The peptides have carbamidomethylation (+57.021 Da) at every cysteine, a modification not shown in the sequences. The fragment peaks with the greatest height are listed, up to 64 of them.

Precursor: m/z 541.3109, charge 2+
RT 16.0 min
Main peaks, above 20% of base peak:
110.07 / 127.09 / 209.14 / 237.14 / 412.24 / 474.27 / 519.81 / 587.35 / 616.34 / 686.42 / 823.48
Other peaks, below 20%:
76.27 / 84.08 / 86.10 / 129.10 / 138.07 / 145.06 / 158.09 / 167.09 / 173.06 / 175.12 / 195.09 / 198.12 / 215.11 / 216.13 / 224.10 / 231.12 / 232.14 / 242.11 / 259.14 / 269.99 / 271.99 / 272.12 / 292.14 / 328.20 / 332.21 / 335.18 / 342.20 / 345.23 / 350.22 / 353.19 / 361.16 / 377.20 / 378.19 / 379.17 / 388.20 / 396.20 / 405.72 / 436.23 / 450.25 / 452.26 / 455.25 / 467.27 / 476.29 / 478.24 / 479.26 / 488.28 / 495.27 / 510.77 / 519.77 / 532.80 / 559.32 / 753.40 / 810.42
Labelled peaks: 175.12 -> y1 +R | 232.14 -> y2 +G | 345.23 -> y3 +I | 474.27 -> y4 +E | 587.35 -> y5 +I | 686.42 -> y6 +V | 823.48 -> y7 +H | 412.24 -> y7^2 | 476.29 -> y8^2 +K | 259.14 -> b2 +[Carbamyl]-SK | 396.20 -> b3 +H | 495.27 -> b4 +V | 158.09 -> y1-17 | 215.11 -> y2-17 | 328.20 -> y3-17 | 242.11 -> b2-17 | 378.19 -> b3-18 | 379.17 -> b3-17 | 478.24 -> b4-17 | 467.27 -> a4 | 532.80 -> prec-17^2 | 209.14 -> int(HV-28) | 237.14 -> int(HV) | 342.20 -> int(VIE) | 350.22 -> int(HVI) | 479.26 -> int(HVIE) | 84.08 -> imm(K-17) | 86.10 -> imm(L/I) | 110.07 -> imm(H)
Call: [Carbamyl]-SKHVIEIGR - about even, 45%; else SK[Carbamyl]HVIEIGR - about even, 45%; else none of these - less likely, 10%
Protein's organism: Candidatus Nitrospira

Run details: Sample: Candidatus Nitrospira inopinata. Proteins were subjected to digestion with trypsin. Data were collected with HCD fragmentation on Q Exactive HF.